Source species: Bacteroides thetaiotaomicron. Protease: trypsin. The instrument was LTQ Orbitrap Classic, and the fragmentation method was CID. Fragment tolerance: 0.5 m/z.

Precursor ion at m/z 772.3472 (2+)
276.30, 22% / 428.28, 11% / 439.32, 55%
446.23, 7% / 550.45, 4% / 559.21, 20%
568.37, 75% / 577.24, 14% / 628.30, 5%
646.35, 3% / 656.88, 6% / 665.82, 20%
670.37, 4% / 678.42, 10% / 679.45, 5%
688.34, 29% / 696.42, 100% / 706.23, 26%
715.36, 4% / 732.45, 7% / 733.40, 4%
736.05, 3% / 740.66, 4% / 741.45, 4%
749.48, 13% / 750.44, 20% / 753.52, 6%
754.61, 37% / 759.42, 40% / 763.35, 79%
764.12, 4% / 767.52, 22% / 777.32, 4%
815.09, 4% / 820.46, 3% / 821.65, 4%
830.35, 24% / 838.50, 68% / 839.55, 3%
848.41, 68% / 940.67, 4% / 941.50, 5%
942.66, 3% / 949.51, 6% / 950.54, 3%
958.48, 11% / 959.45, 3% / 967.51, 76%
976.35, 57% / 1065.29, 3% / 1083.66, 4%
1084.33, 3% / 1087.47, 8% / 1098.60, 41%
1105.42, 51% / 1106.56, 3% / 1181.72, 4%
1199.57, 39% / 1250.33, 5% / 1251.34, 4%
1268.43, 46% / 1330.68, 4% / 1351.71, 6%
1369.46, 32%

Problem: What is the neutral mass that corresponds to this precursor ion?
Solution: The expression (m/z − 1.00728) × 2 evaluates to 1542.680 Da.

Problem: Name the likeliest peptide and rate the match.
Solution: GGVMTMEAAQEYTR [99%]

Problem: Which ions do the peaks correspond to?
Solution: 276.30 is y2+ +TR, 439.32 is y3+ +Y, 568.37 is y4+ +E, 696.42 is y5+ +Q, 767.52 is y6+ +A, 838.50 is y7+ +A, 967.51 is y8+ +E, 1098.60 is y9+ +M, 1199.57 is y10+ +T, 1330.68 is y11+ +M, 665.82 is y11++, 715.36 is y12++ +V, 446.23 is b5+, 577.24 is b6+ +M, 706.23 is b7+ +E, 777.32 is b8+ +A, 848.41 is b9+ +A, 976.35 is b10+ +Q, 1105.42 is b11+ +E, 1268.43 is b12+ +Y, 1369.46 is b13+ +T, 750.44 is y6-NH3+, 949.51 is y8-H2O+, 1181.72 is y10-H2O+, 428.28 is b5-H2O+, 559.21 is b6-H2O+, 688.34 is b7-H2O+, 759.42 is b8-H2O+, 830.35 is b9-H2O+, 958.48 is b10-H2O+, 1087.47 is b11-H2O+, 1351.71 is b13-H2O+, 678.42 is y5-H2O+ or a7+, 749.48 is y6-H2O+ or a8+, 763.35 is parent-H2O++, 839.55 is y7+ isotope, 1106.56 is b11+ isotope

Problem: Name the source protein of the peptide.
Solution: Peptidyl-prolyl cis-trans isomerase (fklB_2, A0A174KTZ1), residues 131 to 144.